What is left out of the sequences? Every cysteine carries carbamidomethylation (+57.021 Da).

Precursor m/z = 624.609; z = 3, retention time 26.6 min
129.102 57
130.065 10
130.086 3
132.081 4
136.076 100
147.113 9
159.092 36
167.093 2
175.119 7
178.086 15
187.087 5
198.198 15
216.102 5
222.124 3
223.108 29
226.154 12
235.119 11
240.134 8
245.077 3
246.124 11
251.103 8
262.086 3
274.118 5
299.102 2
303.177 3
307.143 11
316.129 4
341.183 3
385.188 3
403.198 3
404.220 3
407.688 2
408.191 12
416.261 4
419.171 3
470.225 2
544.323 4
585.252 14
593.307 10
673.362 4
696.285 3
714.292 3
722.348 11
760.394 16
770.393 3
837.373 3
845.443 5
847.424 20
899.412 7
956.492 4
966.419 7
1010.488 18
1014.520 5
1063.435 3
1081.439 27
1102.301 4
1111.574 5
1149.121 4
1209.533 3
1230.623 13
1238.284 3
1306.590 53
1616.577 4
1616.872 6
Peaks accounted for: 147.113 = y1, 307.143 = y2, 408.191 = y3, 593.307 = y5, 722.348 = y6, 837.373 = y7, 966.419 = y8, 1081.439 = y9, 1209.533 = y10, 1306.590 = y11, 251.103 = b2, 129.102 = y1-H2O, 130.086 = y1-NH3, 1063.435 = y9-H2O, 419.171 = b3-H2O, 223.108 = a2, 226.154 = internal PK, 245.077 = internal DE, 246.124 = internal SW-CO, 262.086 = internal TC, 274.118 = internal SW, 316.129 = internal WE, 341.183 = internal PKD, 470.225 = internal EPKD, 585.252 = internal PKDED, 714.292 = internal PKDEDE, 136.076 = imm(Y), 159.092 = imm(W)
Leading candidate: YSWEPKDEDEGKTCK (confidence 0.99)
Chemical formula: C80H118N20O30S | Bonds covered: 11 of 14 | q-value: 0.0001 | Source protein: Large ribosomal subunit protein uL22 (G4VMA5) | Residues: 4-18 | Species: Schistosoma mansoni

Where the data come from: Organism(s): Schistosoma mansoni. Sample details: material: esophageal fragment; time: adult, 45 days after mouse infection. Protein digestion was performed with trypsin.